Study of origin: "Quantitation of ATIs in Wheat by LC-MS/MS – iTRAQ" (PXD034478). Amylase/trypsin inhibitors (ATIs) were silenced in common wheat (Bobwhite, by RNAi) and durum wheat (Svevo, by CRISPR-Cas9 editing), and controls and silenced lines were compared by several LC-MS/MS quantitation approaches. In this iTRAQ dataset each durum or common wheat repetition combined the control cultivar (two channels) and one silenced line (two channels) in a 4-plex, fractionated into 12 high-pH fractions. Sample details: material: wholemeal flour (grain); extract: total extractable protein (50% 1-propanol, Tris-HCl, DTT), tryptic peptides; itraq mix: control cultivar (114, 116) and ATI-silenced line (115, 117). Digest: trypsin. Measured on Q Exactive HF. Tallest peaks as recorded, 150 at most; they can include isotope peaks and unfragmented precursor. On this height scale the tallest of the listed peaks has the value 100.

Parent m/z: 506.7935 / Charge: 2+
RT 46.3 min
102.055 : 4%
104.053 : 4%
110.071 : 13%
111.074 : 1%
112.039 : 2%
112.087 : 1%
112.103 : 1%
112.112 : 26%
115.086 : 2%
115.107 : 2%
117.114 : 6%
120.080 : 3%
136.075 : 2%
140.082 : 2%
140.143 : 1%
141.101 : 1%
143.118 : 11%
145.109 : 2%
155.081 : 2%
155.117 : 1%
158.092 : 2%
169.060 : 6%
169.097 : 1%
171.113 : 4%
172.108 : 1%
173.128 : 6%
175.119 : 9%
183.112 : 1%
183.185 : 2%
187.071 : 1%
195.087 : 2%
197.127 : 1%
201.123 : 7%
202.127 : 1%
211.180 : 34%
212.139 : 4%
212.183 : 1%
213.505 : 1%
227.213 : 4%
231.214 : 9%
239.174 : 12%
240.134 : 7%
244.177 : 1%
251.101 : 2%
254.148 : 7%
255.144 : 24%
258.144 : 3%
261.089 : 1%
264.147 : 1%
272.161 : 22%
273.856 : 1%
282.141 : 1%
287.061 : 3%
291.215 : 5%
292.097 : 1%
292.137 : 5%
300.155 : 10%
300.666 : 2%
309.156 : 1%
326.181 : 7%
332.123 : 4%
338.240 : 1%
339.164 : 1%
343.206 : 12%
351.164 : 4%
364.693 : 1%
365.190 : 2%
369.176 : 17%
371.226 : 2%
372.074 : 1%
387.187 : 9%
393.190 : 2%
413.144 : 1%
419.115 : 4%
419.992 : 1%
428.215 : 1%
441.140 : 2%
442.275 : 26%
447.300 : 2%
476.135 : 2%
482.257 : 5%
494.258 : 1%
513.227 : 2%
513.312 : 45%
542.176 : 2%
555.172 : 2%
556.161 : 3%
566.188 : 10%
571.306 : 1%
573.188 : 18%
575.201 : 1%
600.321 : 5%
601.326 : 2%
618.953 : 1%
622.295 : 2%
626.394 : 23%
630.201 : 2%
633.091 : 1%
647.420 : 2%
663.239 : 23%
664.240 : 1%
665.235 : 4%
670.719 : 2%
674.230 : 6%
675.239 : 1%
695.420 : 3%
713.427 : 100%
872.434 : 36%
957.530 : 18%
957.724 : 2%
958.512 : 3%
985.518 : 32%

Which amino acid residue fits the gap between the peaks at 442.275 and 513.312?
gap=71.037; residue=alanine (A); residue mass=71.037

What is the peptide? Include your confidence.
[+42.0106]-SGISLAVAPR
Confidence: 0.99
Runners-up: n/a

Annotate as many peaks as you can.
175.119 y1
343.206 y3
442.275 y4
513.312 y5
626.394 y6
713.427 y7
187.071 b2
300.155 b3
387.187 b4
571.306 b6
158.092 y1-NH3
255.144 y2-NH3
326.181 y3-NH3
695.420 y7-H2O
169.060 b2-H2O
282.141 b3-H2O
369.176 b4-H2O
482.257 b5-H2O
102.055 a1
272.161 a3
141.101 internal AP-CO
143.118 internal GI-CO
169.097 internal AP
171.113 internal GI
173.128 internal IS-CO
183.112 internal IS-H2O
201.123 internal IS
240.134 internal GIS-H2O
258.144 internal GIS
371.226 internal GISL
112.087 imm R-NH3
115.107 tag reporter
117.114 tag reporter
202.127 internal IS isotope

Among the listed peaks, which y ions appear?
y1, y3, y4, y5, y6 and y7.

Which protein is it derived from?
DUF7733 domain-containing protein (TRITD_2Av1G169190, A0A9R1NV71, Triticum turgidum), residues 2 to 11; the same sequence is also encoded elsewhere (other genes: 1).

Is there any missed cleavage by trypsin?
No missed cleavages.